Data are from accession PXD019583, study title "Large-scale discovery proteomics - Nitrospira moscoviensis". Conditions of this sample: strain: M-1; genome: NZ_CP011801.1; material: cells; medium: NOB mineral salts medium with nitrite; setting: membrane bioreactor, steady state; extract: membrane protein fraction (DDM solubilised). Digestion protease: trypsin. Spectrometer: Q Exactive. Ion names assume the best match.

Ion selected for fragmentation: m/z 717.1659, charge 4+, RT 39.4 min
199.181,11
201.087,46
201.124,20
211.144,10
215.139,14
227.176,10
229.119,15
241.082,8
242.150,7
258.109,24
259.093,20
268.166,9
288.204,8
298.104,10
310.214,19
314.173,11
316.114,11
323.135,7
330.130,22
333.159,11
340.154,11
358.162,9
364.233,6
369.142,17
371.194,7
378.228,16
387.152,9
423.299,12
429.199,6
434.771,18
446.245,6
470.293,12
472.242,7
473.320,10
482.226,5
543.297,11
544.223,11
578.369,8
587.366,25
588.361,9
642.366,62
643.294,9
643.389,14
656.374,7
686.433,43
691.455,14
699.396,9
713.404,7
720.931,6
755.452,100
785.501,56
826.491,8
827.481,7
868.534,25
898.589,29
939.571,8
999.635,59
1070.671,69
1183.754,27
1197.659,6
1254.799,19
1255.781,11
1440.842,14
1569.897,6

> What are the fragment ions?
288.204 = y2+ +LR | 473.320 = y3+ +K(cam) | 587.366 = y4+ +N | 686.433 = y5+ +V | 785.501 = y6+ +V | 898.589 = y7+ +L | 999.635 = y8+ +T | 1070.671 = y9+ +A | 1183.754 = y10+ +L | 1254.799 = y11+ +A | 720.931 = y13++ +GE | 1569.897 = y14+ +E | 333.159 = b3+ +M(ox)GK | 543.297 = b5+ +PL | 642.366 = b6+ +V | 755.452 = b7+ +I | 378.228 = b7++ | 868.534 = b8+ +I | 434.771 = b8++ | 939.571 = b9+ +A | 470.293 = b9++ | 1197.659 = b11+ +EE | 578.369 = b6-CH4SO+ | 691.455 = b7-CH4SO+ | 199.181 = int II-CO | 201.087 = int AE | 201.124 = int EV-CO | 211.144 = int PL | 215.139 = int TL | 227.176 = int II | 229.119 = int EV | 241.082 = int EE-H2O | 258.109 = int GEA | 259.093 = int EE | 298.104 = int EGE-H2O | 310.214 = int PLV | 314.173 = int IAE | 316.114 = int EGE | 330.130 = int AEE | 340.154 = int EEV-H2O | 358.162 = int EEV | 371.194 = int GEAL | 387.152 = int EGEA | 423.299 = int PLVI | 429.199 = int AEEV

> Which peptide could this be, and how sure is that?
{"M(ox)GKPLVIIAEEVEGEALATLVVNK(cam)LR": 0.90}

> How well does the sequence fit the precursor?
That is an error of +10.5 ppm, since the calculated m/z is 717.1584.